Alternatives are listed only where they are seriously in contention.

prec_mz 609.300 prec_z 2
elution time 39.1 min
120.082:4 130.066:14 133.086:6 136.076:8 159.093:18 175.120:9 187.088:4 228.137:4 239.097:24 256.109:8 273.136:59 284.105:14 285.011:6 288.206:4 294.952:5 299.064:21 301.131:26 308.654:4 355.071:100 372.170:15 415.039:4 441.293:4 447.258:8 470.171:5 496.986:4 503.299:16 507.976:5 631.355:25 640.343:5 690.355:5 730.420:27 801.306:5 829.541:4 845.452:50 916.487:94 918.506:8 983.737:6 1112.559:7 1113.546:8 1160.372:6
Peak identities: y1 +R = 175.120; y2 +L = 288.206; y4 +SQ = 503.299; y5 +Q = 631.355; y6 +V = 730.420; y7 +D = 845.452; y8 +A = 916.487; b2 +NW = 301.131; b3 +A = 372.170; b2-NH3 = 284.105; b4-NH3 = 470.171; a2 = 273.136; int. VQ = 228.137; Imm-W = 159.093
Top hit: NWADVQSQLR as its M+1 isotope (prob. 90%)
PTMs: none | Theoretical neutral mass: 1215.5996 Da | Bond coverage: 7 of 9 | Precursor neutral mass: 1216.585 Da (M+1 peak)

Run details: The sample derives from Homo sapiens. Proteolysis was carried out with trypsin. Fragmented using HCD.